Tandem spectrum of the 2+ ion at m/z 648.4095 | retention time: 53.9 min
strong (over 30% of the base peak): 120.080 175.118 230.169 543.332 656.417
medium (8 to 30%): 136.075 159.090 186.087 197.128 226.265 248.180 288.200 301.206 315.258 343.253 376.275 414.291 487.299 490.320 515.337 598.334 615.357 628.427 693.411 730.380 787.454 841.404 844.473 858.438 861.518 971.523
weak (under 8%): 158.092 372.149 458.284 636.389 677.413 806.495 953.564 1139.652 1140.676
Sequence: [TMT6plex]-LFLGPYK[TMT6plex]
Posterior probability: 0.98
Monoisotopic mass: 1294.8055 Da; Mass error: -0.8 ppm; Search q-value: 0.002; Protein match: Protein O-GlcNAcase (OGA, O60502); Protein positions: 291-297; Precursor neutral mass: 1294.804 Da
Fragment assignments:
120.080	immonium F
136.075	immonium Y
230.169	whole tag
315.258	a1
343.253	b1
376.275	y1
490.320	b2
636.389	y3
693.411	y4
806.495	y5
953.564	y6

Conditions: Sample from Homo sapiens. Sample conditions: strain: SaOS-2; material: osteosarcoma cells; tmt mix: MST4 overexpression and empty vector control, three replicates each. Cleavage enzyme: trypsin. The spectra come from Orbitrap Fusion, and fragmentation was by HCD.